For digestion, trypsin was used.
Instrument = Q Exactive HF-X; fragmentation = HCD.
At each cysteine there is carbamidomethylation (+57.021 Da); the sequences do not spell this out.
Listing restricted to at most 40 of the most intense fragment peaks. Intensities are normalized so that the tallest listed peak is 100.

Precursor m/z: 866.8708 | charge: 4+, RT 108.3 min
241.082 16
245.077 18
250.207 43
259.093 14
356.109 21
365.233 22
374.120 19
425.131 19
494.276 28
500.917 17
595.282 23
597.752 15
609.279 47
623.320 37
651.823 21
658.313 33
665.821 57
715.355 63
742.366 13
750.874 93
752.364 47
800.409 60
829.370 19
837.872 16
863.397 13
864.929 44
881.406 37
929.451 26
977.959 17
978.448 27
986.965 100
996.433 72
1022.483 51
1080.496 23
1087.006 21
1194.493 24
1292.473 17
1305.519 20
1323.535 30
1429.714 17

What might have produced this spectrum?
- CGSGPVHISGQHLVAVEEDAES(ph)EDEEEEDVK(+4), 99%

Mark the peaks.
internal EE-18 241.08; internal ED 245.08; y2 250.21; internal EE 259.09; internal EED-18 356.11; y3 365.23; internal EED 374.12; y4 494.28; b15^3+ 500.92; y10-98^2+ 597.75; b12^2+ 609.28; y5 623.32; b19^3+ 658.31; b13^2+ 665.82; b14^2+ 715.36; b15-17^2+ 742.37; b15^2+ 750.87; y6 752.36; b16^2+ 800.41; y7-18 863.40; b17^2+ 864.93; y7 881.41; b18^2+ 929.45; b19-18^2+ 977.96; b19-17^2+ 978.45; b19^2+ 986.97; y8 996.43; b20^2+ 1022.48; b11 1080.50; b21^2+ 1087.01; y10-98 1194.49; y10 1292.47; y11-98 1323.54; b14 1429.71

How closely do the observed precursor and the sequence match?
Calculated m/z: 866.8710; error: -0.2 ppm.

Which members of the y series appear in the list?
y2, y3, y4, y5, y6, y7, y8 and y10.

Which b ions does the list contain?
b11, b12, b13, b14, b15, b16, b17, b18, b19, b20 and b21.